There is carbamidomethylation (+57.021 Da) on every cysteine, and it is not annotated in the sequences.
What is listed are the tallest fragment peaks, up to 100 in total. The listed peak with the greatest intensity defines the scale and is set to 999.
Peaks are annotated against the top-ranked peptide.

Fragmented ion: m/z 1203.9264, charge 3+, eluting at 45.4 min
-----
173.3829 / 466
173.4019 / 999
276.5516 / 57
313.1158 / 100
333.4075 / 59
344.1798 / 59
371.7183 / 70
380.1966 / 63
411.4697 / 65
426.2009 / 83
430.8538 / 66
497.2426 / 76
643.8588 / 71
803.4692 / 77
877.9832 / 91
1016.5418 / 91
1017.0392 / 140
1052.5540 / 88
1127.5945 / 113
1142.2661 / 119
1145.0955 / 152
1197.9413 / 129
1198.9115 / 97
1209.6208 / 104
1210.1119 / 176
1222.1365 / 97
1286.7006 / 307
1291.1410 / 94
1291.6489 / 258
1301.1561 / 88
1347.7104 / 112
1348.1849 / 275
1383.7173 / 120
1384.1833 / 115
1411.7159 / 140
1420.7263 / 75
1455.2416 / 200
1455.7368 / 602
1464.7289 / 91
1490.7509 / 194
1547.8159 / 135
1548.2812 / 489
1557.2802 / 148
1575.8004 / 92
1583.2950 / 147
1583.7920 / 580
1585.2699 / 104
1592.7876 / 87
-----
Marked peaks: 803.4692 = y8+, 1286.7006 = y13+, 643.8588 = y13++, 877.9832 = y17++, 1016.5418 = y20++, 1145.0955 = y22++, 1209.6208 = y23++, 1291.1410 = y24++, 1347.7104 = y25++, 1411.7159 = y27++, 1455.2416 = y28++, 1490.7509 = y29++, 1583.2950 = y31++, 313.1158 = b4-H2O+, 426.2009 = b5-H2O+, 497.2426 = b6-H2O+, 1197.9413 = prec-NH3+++, 1017.0392 = y20++ iso1, 1210.1119 = y23++ iso1, 1291.6489 = y24++ iso1, 1455.7368 = y28++ iso1, 1583.7920 = y31++ iso1
Leading candidate: AN(+0.98)GSIANASGALYEWAGGYAFHLPTVADAGKIEASK at M+1
Estimated confidence: medium, 75%
Alternative assignments: AN(+0.98)GSIAN(+0.98)ASGALYEWAGGYAFHLPTVADAGKIEASK [very low, 15%]
The extra dalton could be deamidation or an isotope peak.
Taxon: Ferrimicrobium acidiphilum
Neutral mass: 3608.757 Da (M+1 peak)

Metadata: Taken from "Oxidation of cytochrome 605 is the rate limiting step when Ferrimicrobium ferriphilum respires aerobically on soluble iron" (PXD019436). Biological source: Ferrimicrobium acidiphilum DSM 19497. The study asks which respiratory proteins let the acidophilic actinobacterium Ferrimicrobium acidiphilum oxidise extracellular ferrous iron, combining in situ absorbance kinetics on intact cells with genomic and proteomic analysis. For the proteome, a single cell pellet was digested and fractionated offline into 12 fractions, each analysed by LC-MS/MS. Experimental condition: run type: fraction series; strain: DSM 19497; material: cells; fraction: basic reverse phase fraction 03. The protease here was trypsin. The spectra come from Orbitrap Fusion, and fragmentation was by HCD.